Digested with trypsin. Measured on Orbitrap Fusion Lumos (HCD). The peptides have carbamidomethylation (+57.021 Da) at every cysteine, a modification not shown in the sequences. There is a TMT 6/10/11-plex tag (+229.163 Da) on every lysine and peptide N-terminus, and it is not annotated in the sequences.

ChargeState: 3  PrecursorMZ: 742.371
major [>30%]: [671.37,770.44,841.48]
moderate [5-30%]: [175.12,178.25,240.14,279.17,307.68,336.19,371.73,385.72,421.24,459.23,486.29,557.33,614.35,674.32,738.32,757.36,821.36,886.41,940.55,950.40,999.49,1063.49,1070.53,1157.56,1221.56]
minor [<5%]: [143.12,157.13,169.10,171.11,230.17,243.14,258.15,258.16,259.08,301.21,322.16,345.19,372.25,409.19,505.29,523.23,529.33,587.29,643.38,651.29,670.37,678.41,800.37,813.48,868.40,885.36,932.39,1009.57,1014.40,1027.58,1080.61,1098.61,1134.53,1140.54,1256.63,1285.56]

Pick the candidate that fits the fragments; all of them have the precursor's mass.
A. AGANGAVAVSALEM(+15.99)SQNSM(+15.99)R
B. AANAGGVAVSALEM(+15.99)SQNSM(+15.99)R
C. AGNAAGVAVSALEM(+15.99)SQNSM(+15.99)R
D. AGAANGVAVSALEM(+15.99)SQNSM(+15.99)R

B. Matches among the b and y ions: 16 for A, 20 for B, 17 for C and 17 for D.

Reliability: 0.99
Marked peaks: 143.12: internal-VA-CO | 171.11: internal-VA | 175.12: y1 | 230.17: whole tag | 240.14: internal-AVS-H2O | 243.14: internal-LE | 258.15: internal-AVS | 258.16: y2-CH4SO | 301.21: b1 | 322.16: y2 | 345.19: y3-CH4SO | 372.25: b2 | 409.19: y3 | 459.23: y4-CH4SO | 486.29: b3 | 523.23: y4 | 529.33: a4 | 557.33: b4 | 587.29: y5-CH4SO | 614.35: b5 | 643.38: a6 | 651.29: y5 | 671.37: b6 | 674.32: y6-CH4SO | 738.32: y6 | 770.44: b7 | 813.48: a8 | 821.36: y7-CH4SO | 841.48: b8 | 885.36: y7 | 940.55: b9 | 950.40: y8-CH4SO | 1009.57: b10-H2O | 1014.40: y8 | 1027.58: b10 | 1063.49: y9-CH4SO | 1080.61: b11-H2O | 1098.61: b11 | 1134.53: y10-CH4SO | 1221.56: y11-CH4SO | 1285.56: y11